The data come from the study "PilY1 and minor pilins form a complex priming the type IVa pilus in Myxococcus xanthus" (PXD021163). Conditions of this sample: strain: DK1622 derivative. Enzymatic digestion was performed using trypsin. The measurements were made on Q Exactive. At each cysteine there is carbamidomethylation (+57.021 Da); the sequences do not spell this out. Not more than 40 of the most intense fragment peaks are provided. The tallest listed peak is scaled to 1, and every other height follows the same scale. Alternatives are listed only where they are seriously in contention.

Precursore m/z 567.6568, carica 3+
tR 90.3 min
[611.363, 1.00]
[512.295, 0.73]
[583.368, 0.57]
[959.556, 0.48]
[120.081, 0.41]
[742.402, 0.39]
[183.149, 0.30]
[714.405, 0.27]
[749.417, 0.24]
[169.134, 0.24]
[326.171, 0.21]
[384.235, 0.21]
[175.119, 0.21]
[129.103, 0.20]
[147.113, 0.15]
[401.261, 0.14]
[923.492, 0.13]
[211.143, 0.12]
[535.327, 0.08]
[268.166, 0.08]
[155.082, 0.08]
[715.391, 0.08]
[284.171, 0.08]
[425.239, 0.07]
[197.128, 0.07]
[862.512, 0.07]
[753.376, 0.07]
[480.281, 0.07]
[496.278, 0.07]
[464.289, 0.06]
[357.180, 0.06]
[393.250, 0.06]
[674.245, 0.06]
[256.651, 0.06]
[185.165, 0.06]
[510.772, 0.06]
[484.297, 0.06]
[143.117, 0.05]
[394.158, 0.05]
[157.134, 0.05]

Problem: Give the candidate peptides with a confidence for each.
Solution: RGGLQVMPLDVAAFVK
Confidence: 0.99

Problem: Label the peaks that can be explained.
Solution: Imm-F at 120.081, y1-H2O at 129.103, y1 at 147.113, internal PL-CO at 183.149, y3(2+) at 197.128, internal PL at 211.143, b5(2+) at 256.651, y5(2+) at 268.166, internal PLD at 326.171, b4 at 384.235, y3 at 393.250, internal PLDV at 425.239, y4 at 464.289, y9(2+) at 480.281, a5 at 484.297, internal PLDVA at 496.278, b5 at 512.295, y5 at 535.327, a6 at 583.368, b6 at 611.363, a7 at 714.405, b7 at 742.402, y7 at 749.417, y8 at 862.512, y9 at 959.556

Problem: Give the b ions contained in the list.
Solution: b4, b5, b6 and b7.

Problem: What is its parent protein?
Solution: nicotinate phosphoribosyltransferase (MXAN_5575, Q1D0V9), residues 33 to 48.

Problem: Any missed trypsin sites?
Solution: The chain stayed uncut after R1, which makes 1.

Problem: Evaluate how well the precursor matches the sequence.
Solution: Since the calculated m/z is 567.6554, the error works out to +2.5 ppm.